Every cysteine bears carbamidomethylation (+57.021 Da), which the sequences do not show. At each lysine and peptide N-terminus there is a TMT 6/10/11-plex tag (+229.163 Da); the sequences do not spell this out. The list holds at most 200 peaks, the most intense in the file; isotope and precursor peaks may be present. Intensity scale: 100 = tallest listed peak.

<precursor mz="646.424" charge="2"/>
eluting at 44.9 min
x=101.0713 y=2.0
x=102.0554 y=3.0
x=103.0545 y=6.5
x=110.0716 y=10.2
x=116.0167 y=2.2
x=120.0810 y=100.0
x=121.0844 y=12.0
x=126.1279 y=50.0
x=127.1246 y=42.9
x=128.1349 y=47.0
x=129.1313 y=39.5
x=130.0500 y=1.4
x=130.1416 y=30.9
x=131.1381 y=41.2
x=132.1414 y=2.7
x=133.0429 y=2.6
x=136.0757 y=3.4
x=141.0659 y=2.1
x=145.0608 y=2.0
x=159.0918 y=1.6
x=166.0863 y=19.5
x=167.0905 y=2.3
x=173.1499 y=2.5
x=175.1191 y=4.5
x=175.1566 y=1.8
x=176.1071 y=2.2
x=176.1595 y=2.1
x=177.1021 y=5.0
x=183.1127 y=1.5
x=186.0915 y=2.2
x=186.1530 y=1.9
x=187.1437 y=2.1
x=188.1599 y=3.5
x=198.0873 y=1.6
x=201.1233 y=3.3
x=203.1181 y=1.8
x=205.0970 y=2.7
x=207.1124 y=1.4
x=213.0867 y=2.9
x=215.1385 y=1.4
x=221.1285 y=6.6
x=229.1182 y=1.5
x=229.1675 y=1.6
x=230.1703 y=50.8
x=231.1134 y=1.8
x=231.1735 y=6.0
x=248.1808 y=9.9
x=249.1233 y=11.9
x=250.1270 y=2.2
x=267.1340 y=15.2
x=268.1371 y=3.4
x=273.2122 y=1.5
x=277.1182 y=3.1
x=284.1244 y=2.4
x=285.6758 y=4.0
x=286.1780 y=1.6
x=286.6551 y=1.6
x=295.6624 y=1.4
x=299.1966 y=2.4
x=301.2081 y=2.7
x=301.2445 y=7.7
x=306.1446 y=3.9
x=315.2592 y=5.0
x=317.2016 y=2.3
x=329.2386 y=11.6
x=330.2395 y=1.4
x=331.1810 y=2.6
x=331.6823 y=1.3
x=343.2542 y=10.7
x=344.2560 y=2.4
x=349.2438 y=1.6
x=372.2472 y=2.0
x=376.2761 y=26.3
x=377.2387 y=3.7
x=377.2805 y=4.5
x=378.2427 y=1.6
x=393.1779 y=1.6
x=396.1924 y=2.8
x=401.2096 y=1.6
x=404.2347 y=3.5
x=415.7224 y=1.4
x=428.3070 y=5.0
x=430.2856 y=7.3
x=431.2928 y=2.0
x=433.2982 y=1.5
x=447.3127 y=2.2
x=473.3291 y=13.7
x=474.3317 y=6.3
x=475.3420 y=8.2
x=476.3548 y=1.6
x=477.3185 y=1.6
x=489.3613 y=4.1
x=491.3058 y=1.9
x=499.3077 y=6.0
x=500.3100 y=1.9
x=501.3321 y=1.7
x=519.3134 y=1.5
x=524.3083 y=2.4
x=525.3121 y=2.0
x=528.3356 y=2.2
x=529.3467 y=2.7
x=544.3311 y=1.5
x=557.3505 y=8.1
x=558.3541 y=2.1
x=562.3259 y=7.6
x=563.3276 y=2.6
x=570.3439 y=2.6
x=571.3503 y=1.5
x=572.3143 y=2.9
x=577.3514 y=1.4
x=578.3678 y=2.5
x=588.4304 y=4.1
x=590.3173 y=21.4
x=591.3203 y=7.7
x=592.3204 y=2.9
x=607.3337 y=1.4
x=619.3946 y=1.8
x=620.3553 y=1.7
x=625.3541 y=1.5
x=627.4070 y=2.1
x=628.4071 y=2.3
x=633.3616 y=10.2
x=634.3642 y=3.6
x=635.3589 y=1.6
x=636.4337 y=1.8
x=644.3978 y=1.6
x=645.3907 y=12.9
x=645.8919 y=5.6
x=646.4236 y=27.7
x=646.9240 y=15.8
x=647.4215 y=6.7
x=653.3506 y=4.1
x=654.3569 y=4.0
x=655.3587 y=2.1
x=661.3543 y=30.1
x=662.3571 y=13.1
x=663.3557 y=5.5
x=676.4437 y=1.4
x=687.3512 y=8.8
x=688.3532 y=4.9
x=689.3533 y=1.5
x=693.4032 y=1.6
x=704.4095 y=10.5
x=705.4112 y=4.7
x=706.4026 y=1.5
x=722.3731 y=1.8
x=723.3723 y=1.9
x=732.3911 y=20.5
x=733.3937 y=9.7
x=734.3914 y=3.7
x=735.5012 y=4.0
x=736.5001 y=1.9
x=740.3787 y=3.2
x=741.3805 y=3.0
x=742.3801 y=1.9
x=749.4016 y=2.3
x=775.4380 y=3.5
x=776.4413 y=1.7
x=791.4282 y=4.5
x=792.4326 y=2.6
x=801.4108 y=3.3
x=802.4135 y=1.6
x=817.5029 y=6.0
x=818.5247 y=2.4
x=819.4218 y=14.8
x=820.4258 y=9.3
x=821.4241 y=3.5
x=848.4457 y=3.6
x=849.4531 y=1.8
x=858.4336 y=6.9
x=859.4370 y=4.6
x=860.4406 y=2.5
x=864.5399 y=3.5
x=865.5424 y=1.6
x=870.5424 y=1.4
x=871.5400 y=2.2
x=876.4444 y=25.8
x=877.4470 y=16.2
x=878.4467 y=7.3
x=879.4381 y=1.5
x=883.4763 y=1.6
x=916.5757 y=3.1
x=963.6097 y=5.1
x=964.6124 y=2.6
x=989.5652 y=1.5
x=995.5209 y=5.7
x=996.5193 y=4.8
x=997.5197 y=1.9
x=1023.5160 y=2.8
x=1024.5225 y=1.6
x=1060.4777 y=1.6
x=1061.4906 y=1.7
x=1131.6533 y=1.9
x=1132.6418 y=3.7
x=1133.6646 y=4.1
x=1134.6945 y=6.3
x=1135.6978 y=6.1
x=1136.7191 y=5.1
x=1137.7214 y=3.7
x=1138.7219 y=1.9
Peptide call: VVEFLVK
Reliability: near certain
Mods: only the fixed ones | Elemental formula: C57[13C]8H108N10[15N]2O14 | Backbone bonds with an ion: 6 of 6 | Protein: Cyclin-dependent kinase 4 inhibitor C (CDKN2C, P42773) | Taxon: Homo sapiens | Precursor neutral mass: 1290.833 Da | Order not shown by the fragments: none
Fragment matches:
mz,ion
102.06,imm E
120.08,imm F
121.08,imm F iso1
126.13,reporter
127.12,reporter
128.13,reporter
129.13,reporter
130.14,reporter
131.14,reporter
132.14,reporter iso1
230.17,cleaved tag
231.17,cleaved tag iso1
301.24,a1
329.24,b1
330.24,b1 iso1
376.28,y1
377.28,y1 iso1
428.31,b2
475.34,y2
557.35,b3
558.35,b3 iso1
588.43,y3
646.42,p++
646.92,p++ iso1
647.42,p++ iso2
735.50,y4
736.50,y4 iso1
817.50,b5
864.54,y5
865.54,y5 iso1
916.58,b6
963.61,y6
964.61,y6 iso1

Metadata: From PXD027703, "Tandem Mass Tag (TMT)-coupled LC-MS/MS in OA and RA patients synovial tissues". The sample comes from Homo sapiens. Sample details: run type: fraction series; material: synovial tissue; mixed groups: rheumatoid arthritis pools and osteoarthritis pools; extract: high pH reversed-phase peptide fraction. The peptides result from digestion with trypsin. Fragment spectra were generated by HCD and measured on Q Exactive.